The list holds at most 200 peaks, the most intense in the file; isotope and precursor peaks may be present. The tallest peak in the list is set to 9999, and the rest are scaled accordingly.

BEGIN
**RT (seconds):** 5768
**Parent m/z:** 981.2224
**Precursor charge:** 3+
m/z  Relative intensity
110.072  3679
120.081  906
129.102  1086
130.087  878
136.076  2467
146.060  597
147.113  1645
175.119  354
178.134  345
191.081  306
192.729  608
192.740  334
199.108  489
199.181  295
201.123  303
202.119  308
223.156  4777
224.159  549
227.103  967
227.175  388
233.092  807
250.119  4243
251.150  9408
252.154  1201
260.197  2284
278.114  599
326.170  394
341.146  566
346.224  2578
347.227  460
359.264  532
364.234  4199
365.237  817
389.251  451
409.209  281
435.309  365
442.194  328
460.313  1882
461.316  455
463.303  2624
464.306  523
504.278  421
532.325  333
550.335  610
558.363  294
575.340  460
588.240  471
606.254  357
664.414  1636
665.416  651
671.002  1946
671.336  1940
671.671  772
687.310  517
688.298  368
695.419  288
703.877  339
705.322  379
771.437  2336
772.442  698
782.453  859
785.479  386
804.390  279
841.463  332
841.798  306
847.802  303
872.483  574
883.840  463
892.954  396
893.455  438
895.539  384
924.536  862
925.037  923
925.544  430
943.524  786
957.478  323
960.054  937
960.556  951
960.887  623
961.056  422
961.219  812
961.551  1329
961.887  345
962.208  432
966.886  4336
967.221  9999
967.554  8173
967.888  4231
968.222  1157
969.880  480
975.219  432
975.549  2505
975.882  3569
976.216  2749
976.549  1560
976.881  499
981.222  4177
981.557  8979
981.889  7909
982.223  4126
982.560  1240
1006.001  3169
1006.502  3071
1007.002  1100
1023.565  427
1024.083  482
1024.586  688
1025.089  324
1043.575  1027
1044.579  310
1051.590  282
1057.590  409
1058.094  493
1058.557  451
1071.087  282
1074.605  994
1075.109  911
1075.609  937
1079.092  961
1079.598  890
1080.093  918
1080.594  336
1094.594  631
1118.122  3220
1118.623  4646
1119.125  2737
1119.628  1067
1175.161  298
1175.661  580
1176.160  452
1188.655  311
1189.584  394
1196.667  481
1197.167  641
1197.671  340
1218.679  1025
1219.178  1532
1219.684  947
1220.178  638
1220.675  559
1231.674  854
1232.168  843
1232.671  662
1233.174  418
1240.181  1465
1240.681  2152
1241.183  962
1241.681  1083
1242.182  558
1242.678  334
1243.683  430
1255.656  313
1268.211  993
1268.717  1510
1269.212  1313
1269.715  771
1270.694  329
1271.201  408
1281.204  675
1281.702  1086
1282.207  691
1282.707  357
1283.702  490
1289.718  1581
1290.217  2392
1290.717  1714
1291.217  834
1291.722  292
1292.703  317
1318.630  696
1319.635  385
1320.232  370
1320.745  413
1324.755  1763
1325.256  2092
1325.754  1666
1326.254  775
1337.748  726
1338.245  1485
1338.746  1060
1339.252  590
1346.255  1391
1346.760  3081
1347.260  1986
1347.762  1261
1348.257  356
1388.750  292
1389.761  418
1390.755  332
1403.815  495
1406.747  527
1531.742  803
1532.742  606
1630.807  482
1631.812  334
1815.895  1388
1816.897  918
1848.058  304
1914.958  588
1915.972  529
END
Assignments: imm. H 110.072, y1-H2O+ 129.102, y1-NH3+ 130.087, y1+ 147.113, int(LI-CO) 199.181, int(TV) 201.123, a2+ 223.156, a2+ M+1 224.159, int(LI) 227.175, b2+ 251.150, b2+ M+1 252.154, y2+ 260.197, int(PLD) 326.170, b3-H2O+ 346.224, b3-H2O+ M+1 347.227, y3+ 359.264, b3+ 364.234, b3+ M+1 365.237, a4+ 435.309, y4+ 460.313, y4+ M+1 461.316, b4+ 463.303, b4+ M+1 464.306, b5-H2O+ 532.325, b5+ 550.335, y5+ 575.340, y7+ 785.479, y17++ 924.536, y17++ M+1 925.037, y17++ M+2 925.544, y18++ 960.054, y18++ M+1 960.556, y18++ M+2 961.056, precursor-H2O+++ 975.219, precursor-NH3+++ 975.549, precursor-NH3+++ M+1 975.882, precursor-NH3+++ M+2 976.216, precursor-NH3+++ M+3 976.549, precursor+++ 981.222, precursor+++ M+1 981.557, precursor+++ M+2 981.889, precursor+++ M+3 982.223, b9+ 1023.565, y19++ 1024.083, y19++ M+1 1024.586, y19++ M+2 1025.089, y10+ 1043.575, y10+ M+1 1044.579, y20++ 1074.605, y20++ M+1 1075.109, y20++ M+2 1075.609, b20++ 1079.092, b20++ M+1 1079.598, b20++ M+2 1080.093, b20++ M+3 1080.594, b10+ 1094.594, y21++ 1118.122, y21++ M+1 1118.623, y21++ M+2 1119.125, y21++ M+3 1119.628, b22-H2O++ 1175.161, b22-H2O++ M+1 1175.661, b22-H2O++ M+2 1176.160, y22++ 1196.667, y22++ M+1 1197.167, y22++ M+2 1197.671, y23-NH3++ 1231.674, y23-NH3++ M+1 1232.168, y23-NH3++ M+2 1232.671, y23-NH3++ M+3 1233.174, y23++ 1240.181, y23++ M+1 1240.681, y23++ M+2 1241.183, y23++ M+3 1241.681, y12+ 1255.656, y24-NH3++ 1281.204, y24-NH3++ M+1 1281.702, y24-NH3++ M+2 1282.207, y24-NH3++ M+3 1282.707, y24++ 1289.718, y24++ M+1 1290.217, y24++ M+2 1290.717, y24++ M+3 1291.217, y25-NH3++ 1337.748, y25-NH3++ M+1 1338.245, y25-NH3++ M+2 1338.746, y25-NH3++ M+3 1339.252, y25++ 1346.255, y25++ M+1 1346.760, y25++ M+2 1347.260, y25++ M+3 1347.762, b26-NH3++ 1389.761, y17+ 1848.058
Leading candidate: HLIVSR(+0.98)STQAPLIIRPDSGNPLDTVLK
Confidence: 90%
Not ruled out: HLIVSRSTQ(+0.98)APLIIRPDSGNPLDTVLK (10%)
Modified residues: citrullination on R6
Molecular formula: C130H221N37O40
Theoretical neutral mass: 2940.6397 Da
Mass error: +1.9 ppm
Matched intensity: 57%
Backbone bonds with an ion: 17 of 26
Precursor neutral mass: 2940.645 Da

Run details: The sample was sourced from Homo sapiens. Sample details: material: saliva; clinical group: healthy; fraction: 6. The sample was digested using trypsin. Frag. method: HCD.